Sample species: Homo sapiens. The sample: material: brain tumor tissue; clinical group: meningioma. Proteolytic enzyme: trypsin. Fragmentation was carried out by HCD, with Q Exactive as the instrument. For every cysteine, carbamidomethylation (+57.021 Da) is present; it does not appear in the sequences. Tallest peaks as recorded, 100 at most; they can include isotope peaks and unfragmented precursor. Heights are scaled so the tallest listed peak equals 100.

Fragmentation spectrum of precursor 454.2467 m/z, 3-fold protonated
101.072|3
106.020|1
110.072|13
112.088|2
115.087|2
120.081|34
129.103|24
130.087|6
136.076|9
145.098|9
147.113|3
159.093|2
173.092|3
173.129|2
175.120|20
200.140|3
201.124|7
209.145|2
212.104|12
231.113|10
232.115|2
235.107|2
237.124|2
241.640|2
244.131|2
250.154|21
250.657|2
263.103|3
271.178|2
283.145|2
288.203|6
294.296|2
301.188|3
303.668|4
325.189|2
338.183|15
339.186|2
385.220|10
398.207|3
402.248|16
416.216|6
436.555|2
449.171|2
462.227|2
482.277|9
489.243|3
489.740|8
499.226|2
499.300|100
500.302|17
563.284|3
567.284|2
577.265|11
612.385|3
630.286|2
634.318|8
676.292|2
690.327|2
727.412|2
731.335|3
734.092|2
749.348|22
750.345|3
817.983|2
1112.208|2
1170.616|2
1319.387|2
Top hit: TAKDFADIPNLR, 99%
Formula: C60H97N17O19; Calculated monoisotopic mass: 1359.7147 Da; Precursor error: +2.6 ppm; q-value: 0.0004; Source protein: Mimecan (OGN, P20774); Specificity: one end was not made by the enzyme
Peak assignments: 112.088 imm(R-NH3), 120.081 imm(F), 145.098 a2, 173.092 b2, 175.120 y1, 200.140 internal AK, 212.104 internal PN, 235.107 internal DF-CO, 241.640 y4-NH3++, 244.131 internal KD, 250.154 y4++, 250.657 y4++ 13C, 263.103 internal DF, 271.178 y2-NH3, 288.203 y2, 301.188 b3, 325.189 internal IPN, 385.220 y3-NH3, 398.207 b4-H2O, 402.248 y3, 416.216 b4, 449.171 internal DFAD, 482.277 y4-NH3, 499.300 y4, 500.302 y4 13C, 563.284 b5, 612.385 y5, 634.318 b6, 727.412 y6, 731.335 b7-H2O, 749.348 b7, 750.345 b7 13C